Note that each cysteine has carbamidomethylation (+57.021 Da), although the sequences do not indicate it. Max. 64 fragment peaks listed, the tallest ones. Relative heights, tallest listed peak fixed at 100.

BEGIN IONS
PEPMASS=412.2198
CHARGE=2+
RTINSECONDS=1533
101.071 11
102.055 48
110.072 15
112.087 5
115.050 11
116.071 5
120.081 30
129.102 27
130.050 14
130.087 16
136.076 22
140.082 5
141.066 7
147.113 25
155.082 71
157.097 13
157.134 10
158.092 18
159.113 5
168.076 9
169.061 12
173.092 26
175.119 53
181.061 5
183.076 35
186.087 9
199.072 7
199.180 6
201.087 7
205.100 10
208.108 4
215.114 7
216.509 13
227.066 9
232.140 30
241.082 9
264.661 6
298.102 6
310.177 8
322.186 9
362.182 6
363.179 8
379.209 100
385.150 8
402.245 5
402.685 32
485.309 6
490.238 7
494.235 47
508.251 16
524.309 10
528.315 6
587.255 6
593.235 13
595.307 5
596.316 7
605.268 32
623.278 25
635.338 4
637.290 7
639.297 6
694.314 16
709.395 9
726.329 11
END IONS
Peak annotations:
129.102: y1-H2O
147.113: y1
136.076: imm(Y)
130.087: y1-NH3
115.050: b2
101.071: imm(Q)
524.309: y4
709.395: y6
310.177: y2
635.338: y5-NH3
Assignment: GGGQITYK (confidence 90%)
Modifications: none | Chemical formula: C36H58N10O12 | Error: +1.8 ppm | Explained intensity: 14% | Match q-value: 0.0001 | Protein: Neurexin-1 (NRXN1, Q9ULB1) | Position in protein: 1131-1138 | Protein's organism: Homo sapiens | Stretches of unproven order: G3-Q4, I5-T6
Likely also present: EAEDGFR (2+, m/z 412.18): y1 175.119, b2 201.087, y2 322.186, y3 379.209, y4 494.235, y5 623.278, y6 694.314

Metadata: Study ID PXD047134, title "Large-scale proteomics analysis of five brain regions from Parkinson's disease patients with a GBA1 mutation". The sample originates from Homo sapiens. Sample conditions: material: brain tissue; clinical group: idiopathic Parkinson's disease. The proteins had been digested by trypsin. For these measurements the instrument was Q Exactive HF and fragmentation was done by HCD.